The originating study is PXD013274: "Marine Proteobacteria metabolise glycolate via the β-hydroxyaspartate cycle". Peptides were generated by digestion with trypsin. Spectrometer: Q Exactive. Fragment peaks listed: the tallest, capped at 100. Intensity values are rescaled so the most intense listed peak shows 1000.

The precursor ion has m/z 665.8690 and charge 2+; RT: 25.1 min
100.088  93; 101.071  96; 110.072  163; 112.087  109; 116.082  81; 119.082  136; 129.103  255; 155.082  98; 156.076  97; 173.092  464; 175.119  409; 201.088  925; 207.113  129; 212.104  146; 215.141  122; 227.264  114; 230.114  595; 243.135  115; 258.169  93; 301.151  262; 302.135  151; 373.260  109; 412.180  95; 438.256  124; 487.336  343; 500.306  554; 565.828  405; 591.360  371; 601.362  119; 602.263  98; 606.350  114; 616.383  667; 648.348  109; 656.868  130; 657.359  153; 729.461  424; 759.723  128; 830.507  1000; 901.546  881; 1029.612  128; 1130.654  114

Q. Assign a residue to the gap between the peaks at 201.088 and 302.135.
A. Peak-to-peak difference 101.047; matches threonine (T), residue mass 101.048.

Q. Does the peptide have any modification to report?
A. Modifications to report: none.

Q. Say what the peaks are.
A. y4 at 487.336; y5 +E at 616.383; y6 +I at 729.461; y7 +T at 830.507; y8 +A at 901.546; y9 +Q at 1029.612; y10 +T at 1130.654; y10++ at 565.828; b2 +AE at 201.088; b3 +T at 302.135; y1-H2O at 129.103; b4-H2O at 412.180; a2 at 173.092; prec-H2O++ at 656.868; prec-NH3++ at 657.359; internal TQ-H2O at 212.104; internal TI at 215.141; internal TQ at 230.114; internal IE at 243.135; internal TQA at 301.151; immonium Q at 101.071; immonium R-NH3 at 112.087

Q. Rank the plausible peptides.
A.
  AETQATIEAIRK | 99%

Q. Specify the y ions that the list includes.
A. y4, y5, y6, y7, y8, y9 and y10.

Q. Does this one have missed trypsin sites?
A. 1 (after R11).

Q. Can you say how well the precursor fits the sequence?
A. A theoretical m/z of 665.8699 puts the error at -1.3 ppm.

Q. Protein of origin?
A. Peptide chain release factor 2 (prfB, A1B318), residues 30 to 41.